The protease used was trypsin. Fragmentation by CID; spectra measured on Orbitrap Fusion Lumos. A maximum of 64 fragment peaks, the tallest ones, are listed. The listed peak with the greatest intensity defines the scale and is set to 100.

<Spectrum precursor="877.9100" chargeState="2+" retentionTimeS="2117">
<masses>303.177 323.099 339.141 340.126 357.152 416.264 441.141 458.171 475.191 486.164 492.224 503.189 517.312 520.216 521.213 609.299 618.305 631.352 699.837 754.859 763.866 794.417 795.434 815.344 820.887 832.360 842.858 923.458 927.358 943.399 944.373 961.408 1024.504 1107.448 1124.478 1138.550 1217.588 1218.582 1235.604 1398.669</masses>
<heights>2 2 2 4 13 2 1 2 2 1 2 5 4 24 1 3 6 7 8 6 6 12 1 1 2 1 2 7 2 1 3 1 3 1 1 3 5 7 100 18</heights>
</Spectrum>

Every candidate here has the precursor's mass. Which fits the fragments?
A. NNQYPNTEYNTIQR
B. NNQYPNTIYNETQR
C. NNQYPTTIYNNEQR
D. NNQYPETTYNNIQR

A, namely NNQYPNTEYNTIQR. b and y ions matched to peaks: 18 for A, 13 for B, 10 for C and 11 for D.

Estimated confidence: 99%
Annotated peaks: y2 at 303.177, y3 at 416.264, y4 at 517.312, y5 at 631.352, y6 at 794.417, y7 at 923.458, y8 at 1024.504, y9 at 1138.550, y10 at 1235.604, y10^2 at 618.305, y11 at 1398.669, y11^2 at 699.837, y12^2 at 763.866, y13^2 at 820.887, b3 at 357.152, b4 at 520.216, b7 at 832.360, b8 at 961.408, y10-18 at 1217.588, y10-17 at 1218.582, y10-18^2 at 609.299, y12-18^2 at 754.859, b3-18 at 339.141, b3-17 at 340.126, b4-17 at 503.189, b8-18 at 943.399, b8-17 at 944.373, b9-17 at 1107.448, a4 at 492.224